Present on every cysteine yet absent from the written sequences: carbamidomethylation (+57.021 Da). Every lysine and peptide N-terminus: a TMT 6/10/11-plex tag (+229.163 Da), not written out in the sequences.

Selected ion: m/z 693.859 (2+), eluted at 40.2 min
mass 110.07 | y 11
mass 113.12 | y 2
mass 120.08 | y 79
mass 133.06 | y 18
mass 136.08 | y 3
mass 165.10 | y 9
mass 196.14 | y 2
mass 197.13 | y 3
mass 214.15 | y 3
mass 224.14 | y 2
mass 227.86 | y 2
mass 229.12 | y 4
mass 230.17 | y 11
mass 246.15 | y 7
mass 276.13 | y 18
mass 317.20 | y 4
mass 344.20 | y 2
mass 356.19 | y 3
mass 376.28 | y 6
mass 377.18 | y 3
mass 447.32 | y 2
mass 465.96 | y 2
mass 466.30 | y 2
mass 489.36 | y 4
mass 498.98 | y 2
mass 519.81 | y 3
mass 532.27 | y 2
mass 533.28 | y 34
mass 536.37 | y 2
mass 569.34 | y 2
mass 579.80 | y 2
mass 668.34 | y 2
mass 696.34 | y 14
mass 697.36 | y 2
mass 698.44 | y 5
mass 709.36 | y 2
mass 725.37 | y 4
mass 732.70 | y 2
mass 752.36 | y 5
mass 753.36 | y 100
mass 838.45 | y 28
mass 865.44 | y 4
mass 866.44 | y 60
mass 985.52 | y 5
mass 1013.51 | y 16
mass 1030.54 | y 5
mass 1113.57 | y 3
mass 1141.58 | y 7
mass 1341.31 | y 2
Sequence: STDYGIFQIN
ID confidence: high
Other candidates: none
Chemical formula: C60[13C]4H96N13[15N]O20
Calculated monoisotopic mass: 1385.7030 Da
Explained intensity: 79%
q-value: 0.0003
Protein: Lysozyme C (LYZ, P61626)
Termini: one end was not made by the enzyme
Residues whose order the peaks leave open: T2-D3
Fragment matches:
133.06: y1
246.15: y2
317.20: b1
533.28: b3
696.34: b4
753.36: b5
866.44: b6
1013.51: b7
1141.58: b8
229.12: y2-NH3
838.45: a6
985.52: a7
276.13: FQ internal
120.08: immonium F
136.08: immonium Y
230.17: cleaved tag

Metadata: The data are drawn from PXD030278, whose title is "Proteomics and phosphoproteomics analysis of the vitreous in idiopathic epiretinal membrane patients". Biological source: Homo sapiens. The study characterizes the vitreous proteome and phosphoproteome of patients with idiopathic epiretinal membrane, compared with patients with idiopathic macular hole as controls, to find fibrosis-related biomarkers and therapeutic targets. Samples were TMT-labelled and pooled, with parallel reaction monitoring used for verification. Experimental condition: material: vitreous humor. Digestion was done with trypsin. The spectra come from Orbitrap Exploris 480, and fragmentation was by HCD.